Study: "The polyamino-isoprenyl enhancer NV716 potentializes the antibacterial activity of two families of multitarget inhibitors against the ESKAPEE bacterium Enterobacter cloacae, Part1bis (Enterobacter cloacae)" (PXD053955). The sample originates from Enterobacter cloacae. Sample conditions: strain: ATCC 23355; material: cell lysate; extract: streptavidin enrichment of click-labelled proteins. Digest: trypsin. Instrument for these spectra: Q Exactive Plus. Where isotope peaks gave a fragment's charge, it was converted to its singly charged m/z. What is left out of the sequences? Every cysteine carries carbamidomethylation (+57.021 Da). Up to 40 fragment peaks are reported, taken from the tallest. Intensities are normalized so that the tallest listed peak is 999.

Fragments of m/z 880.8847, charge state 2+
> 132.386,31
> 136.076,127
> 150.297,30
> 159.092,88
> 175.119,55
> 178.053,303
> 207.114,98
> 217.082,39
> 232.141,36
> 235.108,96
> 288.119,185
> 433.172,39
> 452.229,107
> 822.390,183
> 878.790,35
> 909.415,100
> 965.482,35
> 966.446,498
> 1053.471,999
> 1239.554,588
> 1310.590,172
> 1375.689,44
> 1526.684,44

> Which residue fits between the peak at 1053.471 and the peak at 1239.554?
A difference of 186.083 is observed; it matches tryptophan (W), residue mass 186.079.

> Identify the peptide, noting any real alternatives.
YASEAWSGSGANQYGGR
Estimated confidence: 99%

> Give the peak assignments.
ion	m/z
imm. Y	136.076
imm. W	159.092
y1	175.119
a2	207.114
SE internal	217.082
y2	232.141
b2	235.108
ASE internal	288.119
b4-H2O	433.172
y4	452.229
y8	822.390
y9	909.415
y10	966.446
y11	1053.471
y12	1239.554
y13	1310.590
y15	1526.684

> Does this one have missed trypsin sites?
None present.

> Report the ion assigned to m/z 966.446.
m/z 966.446, ion y10, the last 10 residues (GSGANQYGGR), charge 1+.

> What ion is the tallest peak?
Ion y11 is the peak at m/z 1053.471: the last 11 residues (SGSGANQYGGR), charge 1+.

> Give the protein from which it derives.
RES domain-containing protein (DN595_01435, A0AB37VMR5), residues 11 to 27 (shared; other genes: 4).